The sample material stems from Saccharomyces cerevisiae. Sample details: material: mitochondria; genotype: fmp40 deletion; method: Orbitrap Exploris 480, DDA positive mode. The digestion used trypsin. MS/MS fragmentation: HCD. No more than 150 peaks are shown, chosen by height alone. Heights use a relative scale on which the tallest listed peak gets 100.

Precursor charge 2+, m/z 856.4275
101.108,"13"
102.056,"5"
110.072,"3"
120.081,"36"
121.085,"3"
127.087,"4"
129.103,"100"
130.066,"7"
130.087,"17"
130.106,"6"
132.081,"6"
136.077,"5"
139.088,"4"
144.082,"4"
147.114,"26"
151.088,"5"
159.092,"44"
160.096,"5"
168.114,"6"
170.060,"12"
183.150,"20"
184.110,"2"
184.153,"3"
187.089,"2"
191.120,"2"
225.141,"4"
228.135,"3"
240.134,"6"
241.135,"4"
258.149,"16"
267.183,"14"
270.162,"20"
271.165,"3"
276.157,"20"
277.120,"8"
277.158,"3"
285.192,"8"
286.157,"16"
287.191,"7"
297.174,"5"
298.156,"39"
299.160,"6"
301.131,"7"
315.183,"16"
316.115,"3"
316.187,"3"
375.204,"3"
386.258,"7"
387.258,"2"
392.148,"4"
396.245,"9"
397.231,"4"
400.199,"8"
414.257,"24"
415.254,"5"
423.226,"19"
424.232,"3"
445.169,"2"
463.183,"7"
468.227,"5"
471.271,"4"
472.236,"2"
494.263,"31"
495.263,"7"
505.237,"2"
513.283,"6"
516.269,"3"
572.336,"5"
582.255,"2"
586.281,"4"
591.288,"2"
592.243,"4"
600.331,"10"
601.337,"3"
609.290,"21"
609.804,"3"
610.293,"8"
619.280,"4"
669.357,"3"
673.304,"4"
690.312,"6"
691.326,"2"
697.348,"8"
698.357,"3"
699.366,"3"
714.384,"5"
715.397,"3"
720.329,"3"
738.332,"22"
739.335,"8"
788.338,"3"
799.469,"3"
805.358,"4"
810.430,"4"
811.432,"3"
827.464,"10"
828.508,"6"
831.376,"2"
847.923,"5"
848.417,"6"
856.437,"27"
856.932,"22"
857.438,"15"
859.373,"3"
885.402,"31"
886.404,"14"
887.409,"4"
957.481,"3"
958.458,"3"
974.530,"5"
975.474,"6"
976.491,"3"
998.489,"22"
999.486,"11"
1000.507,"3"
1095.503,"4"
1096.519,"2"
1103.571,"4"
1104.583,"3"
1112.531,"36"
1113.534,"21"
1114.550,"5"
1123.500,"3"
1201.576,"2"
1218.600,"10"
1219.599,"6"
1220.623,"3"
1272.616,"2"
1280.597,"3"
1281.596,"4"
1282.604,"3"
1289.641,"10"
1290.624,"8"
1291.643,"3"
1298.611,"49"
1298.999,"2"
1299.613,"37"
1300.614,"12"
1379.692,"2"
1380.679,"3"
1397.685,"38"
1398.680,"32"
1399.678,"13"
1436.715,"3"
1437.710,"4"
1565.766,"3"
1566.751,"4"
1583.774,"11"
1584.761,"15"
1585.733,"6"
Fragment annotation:
* 101.108 = a1
* 102.056 = Imm-E
* 120.081 = Imm-F
* 121.085 = Imm-F 13C
* 129.103 = y1-H2O
* 130.087 = y1-NH3
* 130.106 = y1-H2O 13C
* 147.114 = y1
* 159.092 = Imm-W
* 160.096 = Imm-W 13C
* 228.135 = internal-NL
* 258.149 = y2-H2O
* 276.157 = y2
* 277.120 = internal-FE
* 277.158 = y2 13C
* 286.157 = internal-WV
* 287.191 = a2
* 297.174 = b2-H2O
* 298.156 = b2-NH3
* 299.160 = b2-NH3 13C
* 301.131 = internal-WN
* 315.183 = b2
* 316.115 = internal-EDA
* 316.187 = b2 13C
* 375.204 = internal-NLF
* 386.258 = a3
* 387.258 = a3 13C
* 392.148 = internal-FED
* 396.245 = b3-H2O
* 397.231 = b3-NH3
* 400.199 = internal-VWN
* 414.257 = b3
* 423.226 = y3
* 424.232 = y3 13C
* 463.183 = internal-FEDA
* 472.236 = internal-WVW
* 494.263 = y4
* 495.263 = y4 13C
* 513.283 = internal-VWNL
* 572.336 = a4
* 586.281 = internal-WVWN
* 591.288 = y5-H2O
* 600.331 = b4
* 601.337 = b4 13C
* 609.290 = y5
* 609.804 = b9++
* 610.293 = y5 13C
* 697.348 = b5-NH3
* 698.357 = b5-NH3 13C
* 714.384 = b5
* 720.329 = y6-H2O
* 738.332 = y6
* 739.335 = y6 13C
* 799.469 = a6
* 810.430 = b6-NH3
* 811.432 = b6-NH3 13C
* 827.464 = b6
* 847.923 = precursor-NH3++
* 848.417 = precursor-NH3++ 13C
* 856.437 = precursor++
* 856.932 = precursor++ 13C
* 857.438 = precursor++ 13C2
* 885.402 = y7
* 886.404 = y7 13C
* 887.409 = y7 13C2
* 974.530 = b7
* 998.489 = y8
* 999.486 = y8 13C
* 1095.503 = y9-NH3
* 1103.571 = b8
* 1104.583 = b8 13C
* 1112.531 = y9
* 1113.534 = y9 13C
* 1201.576 = b9-NH3
* 1218.600 = b9
* 1219.599 = b9 13C
* 1272.616 = b10-NH3
* 1280.597 = y10-H2O
* 1281.596 = y10-NH3
* 1282.604 = y10-NH3 13C
* 1289.641 = b10
* 1298.611 = y10
* 1299.613 = y10 13C
* 1300.614 = y10 13C2
* 1397.685 = y11
* 1398.680 = y11 13C
* 1399.678 = y11 13C2
* 1436.715 = b11
* 1437.710 = b11 13C
* 1565.766 = b12
* 1566.751 = y12-NH3
* 1583.774 = y12
Best match: KWVWNLFEDAFEK - fairly confident
PTMs: none; Formula: C84H114N18O21; Mass error: -0.1 ppm; Species: Saccharomyces cerevisiae; Order taken from the database: none